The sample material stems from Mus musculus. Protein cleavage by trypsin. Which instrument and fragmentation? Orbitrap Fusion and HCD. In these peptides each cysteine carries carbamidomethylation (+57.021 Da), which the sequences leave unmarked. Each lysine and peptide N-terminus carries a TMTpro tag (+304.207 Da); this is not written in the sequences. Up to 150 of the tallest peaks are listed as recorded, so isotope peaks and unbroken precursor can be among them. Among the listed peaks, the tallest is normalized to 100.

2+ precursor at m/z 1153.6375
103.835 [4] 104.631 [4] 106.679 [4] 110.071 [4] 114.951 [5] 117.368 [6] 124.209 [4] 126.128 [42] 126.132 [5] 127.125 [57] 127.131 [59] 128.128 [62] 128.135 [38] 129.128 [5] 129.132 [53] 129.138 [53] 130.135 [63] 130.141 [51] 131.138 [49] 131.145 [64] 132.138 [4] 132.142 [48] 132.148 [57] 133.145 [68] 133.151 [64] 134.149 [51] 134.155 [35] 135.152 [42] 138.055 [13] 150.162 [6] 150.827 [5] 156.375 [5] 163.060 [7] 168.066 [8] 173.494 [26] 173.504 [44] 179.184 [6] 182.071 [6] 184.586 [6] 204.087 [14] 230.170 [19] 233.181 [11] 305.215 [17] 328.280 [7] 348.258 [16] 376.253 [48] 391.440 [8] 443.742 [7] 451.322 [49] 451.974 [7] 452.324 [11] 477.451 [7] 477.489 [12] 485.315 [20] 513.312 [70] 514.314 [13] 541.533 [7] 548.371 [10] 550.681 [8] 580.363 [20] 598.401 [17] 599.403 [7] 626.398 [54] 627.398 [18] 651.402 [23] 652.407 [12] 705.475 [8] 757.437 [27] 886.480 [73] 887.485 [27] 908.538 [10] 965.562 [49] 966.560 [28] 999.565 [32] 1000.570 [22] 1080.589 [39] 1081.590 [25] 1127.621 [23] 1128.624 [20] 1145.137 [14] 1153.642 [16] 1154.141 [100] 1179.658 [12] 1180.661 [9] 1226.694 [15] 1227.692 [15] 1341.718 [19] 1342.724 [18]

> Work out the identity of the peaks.
110.071 H immonium
126.128 reporter
126.132 reporter
127.125 reporter
127.131 reporter
128.128 reporter
128.135 reporter
129.128 reporter
129.132 reporter
129.138 reporter
130.135 reporter
130.141 reporter
131.138 reporter
131.145 reporter
132.138 reporter
132.142 reporter
132.148 reporter
133.145 reporter
133.151 reporter
134.149 reporter
134.155 reporter
135.152 reporter
305.215 intact tag
348.258 a1
376.253 b1
451.322 y1
452.324 y1 M+1
485.315 a2
513.312 b2
514.314 b2 M+1
580.363 y2
598.401 a3
599.403 a3 M+1
626.398 b3
627.398 b3 M+1
651.402 y3
652.407 y3 M+1
757.437 b4
886.480 b5
887.485 b5 M+1
908.538 y6
965.562 y7
966.560 y7 M+1
999.565 b6
1000.570 b6 M+1
1080.589 y8
1081.590 y8 M+1
1127.621 b7
1128.624 b7 M+1
1145.137 precursor-17^2+
1153.642 precursor^2+
1179.658 y9
1180.661 y9 M+1
1226.694 b8
1227.692 b8 M+1
1341.718 b9
1342.724 b9 M+1

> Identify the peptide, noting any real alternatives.
AHLMEIQVN[Deamidated]GGTVAEK (confidence 0.99)

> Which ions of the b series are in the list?
b1, b2, b3, b4, b5, b6, b7, b8 and b9.

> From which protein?
Large ribosomal subunit protein uL3 (Rpl3, P27659), residues 178 to 193.

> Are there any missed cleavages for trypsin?
No missed sites.

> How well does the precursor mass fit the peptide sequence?
Expected m/z 1153.6371; deviation +0.3 ppm.